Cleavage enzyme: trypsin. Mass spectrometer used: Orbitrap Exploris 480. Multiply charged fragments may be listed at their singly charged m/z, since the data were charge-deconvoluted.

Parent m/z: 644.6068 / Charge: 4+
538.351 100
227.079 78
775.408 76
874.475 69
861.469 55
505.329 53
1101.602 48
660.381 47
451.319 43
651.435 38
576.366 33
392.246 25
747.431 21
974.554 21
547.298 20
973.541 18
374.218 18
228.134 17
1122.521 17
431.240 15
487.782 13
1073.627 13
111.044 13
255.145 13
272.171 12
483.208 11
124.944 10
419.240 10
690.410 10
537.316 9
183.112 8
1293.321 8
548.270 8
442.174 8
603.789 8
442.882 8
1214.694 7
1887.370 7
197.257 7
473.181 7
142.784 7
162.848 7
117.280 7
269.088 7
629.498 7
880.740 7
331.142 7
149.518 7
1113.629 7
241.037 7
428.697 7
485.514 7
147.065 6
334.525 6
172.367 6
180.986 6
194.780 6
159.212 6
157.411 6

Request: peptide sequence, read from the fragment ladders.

The precursor ion at m/z 644.6068 carries charge 4+, so its neutral mass is 2574.398 Da.

y ions read from the C-terminal end; the starting point is water plus a proton (19.018):
y2 272.171: +253.153 = tentatively P + R, order unknown
y3 419.240: +147.069 = F
y4 547.298: +128.058 = Q
y5 660.381: +113.083 = L/I
y6 775.408: +115.027 = D
y7 874.475: +99.067 = V
y8 973.541: +99.066 = V
y? 1101.602: +128.061 = tentatively Q, or A + G, order unknown
y? 1214.694: +113.092 = L/I
Final y -> MH+: 1360.71 = a stretch of undetermined residues

b ladder from the N-terminus, baseline proton = 1.007:
b1 392.246: +391.239 = S with the terminal +304.21
b2 505.329: +113.083 = L/I
b3 576.366: +71.037 = A
b4 690.410: +114.044 = N
b5 747.431: +57.021 = G
b6 861.469: +114.038 = N
b7 974.554: +113.085 = L/I
b8 1073.627: +99.073 = V

From b 1073.627, y 1214.694 and the neutral mass: 288.09 = tentatively C(+57.02) + Q, order unknown

The steps fix (tmtpro)-SLANGNLV(288.09 Da)L(128.061 Da)VVDLQF(253.153 Da), where a mass stands for residues that they leave open. Mass does not tell L from I, so L stands for either.

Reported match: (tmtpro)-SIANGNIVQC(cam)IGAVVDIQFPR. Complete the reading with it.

288.09: QC(cam), 288.089 by calculation
128.061: GA, 128.059 by calculation
253.153: PR, 253.154 by calculation
The peptide's calculated mass is 2574.391 Da.

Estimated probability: 0.99
Marked peaks: y2 at 272.171, y3 at 419.240, y4 at 547.298, y5 at 660.381, y6 at 775.408, y7 at 874.475, y8 at 973.541, y10 at 1101.602, y11 at 1214.694, b1 at 392.246, b2 at 505.329, b3 at 576.366, b4 at 690.410, b5 at 747.431, b6 at 861.469, b7 at 974.554, b8 at 1073.627, y2-NH3 at 255.145, internal-NI at 228.134, internal-C(cam)IG at 331.142